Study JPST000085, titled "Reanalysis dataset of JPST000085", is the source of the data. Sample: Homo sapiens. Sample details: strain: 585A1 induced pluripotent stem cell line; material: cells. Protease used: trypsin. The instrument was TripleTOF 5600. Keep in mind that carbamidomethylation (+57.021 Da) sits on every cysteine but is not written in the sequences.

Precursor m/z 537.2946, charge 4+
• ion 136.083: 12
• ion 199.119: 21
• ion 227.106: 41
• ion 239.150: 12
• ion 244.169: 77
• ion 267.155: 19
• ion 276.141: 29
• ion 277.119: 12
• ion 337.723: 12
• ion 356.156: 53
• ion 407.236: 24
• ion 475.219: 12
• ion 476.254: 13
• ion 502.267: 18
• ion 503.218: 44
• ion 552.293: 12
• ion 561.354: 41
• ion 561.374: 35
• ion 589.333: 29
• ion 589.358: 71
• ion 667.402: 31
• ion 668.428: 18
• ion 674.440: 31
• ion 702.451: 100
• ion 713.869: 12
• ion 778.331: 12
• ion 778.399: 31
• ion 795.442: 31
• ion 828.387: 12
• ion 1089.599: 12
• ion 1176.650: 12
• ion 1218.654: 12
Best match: VRYGLIPEEFFQFLYPK
How sure: highly likely
Mods: none
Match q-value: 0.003
Organism: Homo sapiens
Assignments:
  244.17 y2
  407.24 y3
  667.40 y5
  795.44 y6
  1089.60 y8
  1218.65 y9
  589.36 b5
  702.45 b6
  713.87 y11-H2O 2+
  239.15 b2-NH3
  503.22 int PEEF
  552.29 int QFLY